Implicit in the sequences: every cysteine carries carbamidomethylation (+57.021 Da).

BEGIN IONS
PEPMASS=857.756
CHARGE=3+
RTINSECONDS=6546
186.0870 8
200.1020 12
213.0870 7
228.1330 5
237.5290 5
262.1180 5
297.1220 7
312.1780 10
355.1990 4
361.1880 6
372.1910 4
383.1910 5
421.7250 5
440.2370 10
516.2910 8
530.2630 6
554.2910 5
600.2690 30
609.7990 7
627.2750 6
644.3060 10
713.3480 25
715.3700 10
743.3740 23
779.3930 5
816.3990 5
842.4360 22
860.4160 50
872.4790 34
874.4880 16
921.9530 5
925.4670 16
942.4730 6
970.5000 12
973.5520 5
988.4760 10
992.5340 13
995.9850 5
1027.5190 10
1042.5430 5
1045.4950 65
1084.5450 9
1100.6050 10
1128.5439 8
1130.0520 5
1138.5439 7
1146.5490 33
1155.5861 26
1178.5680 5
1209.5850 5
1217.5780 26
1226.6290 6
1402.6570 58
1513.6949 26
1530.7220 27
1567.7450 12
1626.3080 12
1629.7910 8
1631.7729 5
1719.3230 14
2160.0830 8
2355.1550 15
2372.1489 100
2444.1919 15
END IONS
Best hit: AGAPN[Deamidated]GLFNVVQGGAATGQFLCQHR, 0.75; alternatively AGAPNGLFN[Deamidated]VVQGGAATGQFLCQHR, 0.05
These differ only in where the modification sits.
Observed mass: 2570.246 Da
Fragment matches (first sequence):
312.1780  y2
440.2370  y3
600.2690  y4
713.3480  y5
860.4160  y6
988.4760  y7
1045.4950  y8
1146.5490  y9
1217.5780  y10
1402.6570  y13
1530.7220  y14
1629.7910  y15
921.9530  y17(2+)
2160.0830  y20
2372.1489  y22
200.1020  b3
942.4730  b10
1226.6290  b13
1128.5439  y9-H2O
1513.6949  y14-NH3
2355.1550  y22-NH3
1209.5850  b13-NH3
186.0870  internal QG
213.0870  internal PN[Deamidated]
228.1330  internal VQ
262.1180  internal FN
361.1880  internal FNV
383.1910  internal PN[Deamidated]GL
530.2630  internal PN[Deamidated]GLF
644.3060  internal PN[Deamidated]GLFN

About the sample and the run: Sample source (organism): Rattus norvegicus. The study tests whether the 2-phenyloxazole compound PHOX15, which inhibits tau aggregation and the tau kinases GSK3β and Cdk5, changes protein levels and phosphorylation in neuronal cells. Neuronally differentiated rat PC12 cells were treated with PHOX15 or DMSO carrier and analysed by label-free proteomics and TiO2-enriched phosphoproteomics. Enzyme used for proteolysis: trypsin. Data acquired on Q Exactive.